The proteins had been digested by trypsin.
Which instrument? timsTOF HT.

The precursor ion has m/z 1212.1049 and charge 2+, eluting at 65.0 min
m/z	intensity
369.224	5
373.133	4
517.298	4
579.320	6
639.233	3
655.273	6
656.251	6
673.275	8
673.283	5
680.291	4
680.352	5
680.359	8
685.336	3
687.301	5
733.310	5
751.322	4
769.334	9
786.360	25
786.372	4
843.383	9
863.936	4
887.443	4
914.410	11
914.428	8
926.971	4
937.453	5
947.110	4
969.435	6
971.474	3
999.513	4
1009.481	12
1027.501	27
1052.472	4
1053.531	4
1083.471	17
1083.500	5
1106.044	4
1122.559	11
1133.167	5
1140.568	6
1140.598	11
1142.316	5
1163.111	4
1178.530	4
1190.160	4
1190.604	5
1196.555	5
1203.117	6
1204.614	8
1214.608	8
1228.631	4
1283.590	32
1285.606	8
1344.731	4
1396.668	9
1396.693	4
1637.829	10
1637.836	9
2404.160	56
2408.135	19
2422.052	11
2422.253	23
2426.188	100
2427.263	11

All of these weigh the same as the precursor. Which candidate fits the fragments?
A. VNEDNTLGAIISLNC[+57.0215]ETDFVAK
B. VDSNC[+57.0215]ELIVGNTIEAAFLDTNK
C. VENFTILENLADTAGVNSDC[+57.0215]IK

A.

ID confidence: 99%
Annotated peaks: y5 = 579.320 | y6 = 680.359 | y8 = 969.435 | y9 = 1083.471 | y10 = 1196.555 | y11 = 1283.590 | y12 = 1396.668 | y15 = 1637.829 | b6 = 673.275 | b7 = 786.360 | b8 = 843.383 | b9 = 914.428 | b10 = 1027.501 | b11 = 1140.598 | y10-H2O = 1178.530 | b6-H2O = 655.273 | b6-NH3 = 656.251 | b7-NH3 = 769.334 | b10-H2O = 1009.481 | b11-H2O = 1122.559 | a10 = 999.513